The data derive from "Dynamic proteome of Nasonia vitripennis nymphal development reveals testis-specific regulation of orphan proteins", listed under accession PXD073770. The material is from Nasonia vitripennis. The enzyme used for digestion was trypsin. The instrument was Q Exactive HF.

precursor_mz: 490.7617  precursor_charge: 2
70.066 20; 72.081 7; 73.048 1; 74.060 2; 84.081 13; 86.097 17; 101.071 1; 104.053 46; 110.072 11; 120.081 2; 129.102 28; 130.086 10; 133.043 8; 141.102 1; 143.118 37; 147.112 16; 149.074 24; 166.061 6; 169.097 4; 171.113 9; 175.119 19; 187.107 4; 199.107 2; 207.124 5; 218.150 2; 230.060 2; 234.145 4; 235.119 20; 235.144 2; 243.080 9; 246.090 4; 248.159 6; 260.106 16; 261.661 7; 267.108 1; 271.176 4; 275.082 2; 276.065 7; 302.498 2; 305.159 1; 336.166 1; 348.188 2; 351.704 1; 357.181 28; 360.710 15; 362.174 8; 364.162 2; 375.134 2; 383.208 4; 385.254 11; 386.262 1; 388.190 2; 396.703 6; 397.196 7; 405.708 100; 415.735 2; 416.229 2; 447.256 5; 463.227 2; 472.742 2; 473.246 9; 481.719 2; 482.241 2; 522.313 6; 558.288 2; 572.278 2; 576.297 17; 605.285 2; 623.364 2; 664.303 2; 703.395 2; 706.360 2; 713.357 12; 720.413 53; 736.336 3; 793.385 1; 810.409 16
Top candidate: GLPHEVNSK - secure
Modifications: none
Chemical formula: C42H69N13O14
Matched intensity: 56%
Bonds covered: 7 of 8
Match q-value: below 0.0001
From protein: NADH dehydrogenase [ubiquinone] 1 alpha subcomplex subunit 10, mitochondrial (100115287, A0A7M6W8E2)
Protein positions: 247-255
Protein's organism: Nasonia vitripennis
Fragment assignments:
70.066,immonium P
72.081,immonium V
84.081,immonium K-NH3
86.097,immonium L/I
110.072,immonium H
129.102,y1-H2O
130.086,y1-NH3
143.118,a2
147.112,y1
171.113,b2
207.124,int. PH-CO
234.145,y2
235.119,int. PH
267.108,int. HE
348.188,y3
357.181,y6 2+
364.162,int. PHE
396.703,y7-H2O 2+
397.196,y7-NH3 2+
405.708,y7 2+
447.256,y4
463.227,int. PHEV
558.288,y5-H2O
576.297,y5
664.303,int. PHEVNS
713.357,y6
793.385,y7-NH3
810.409,y7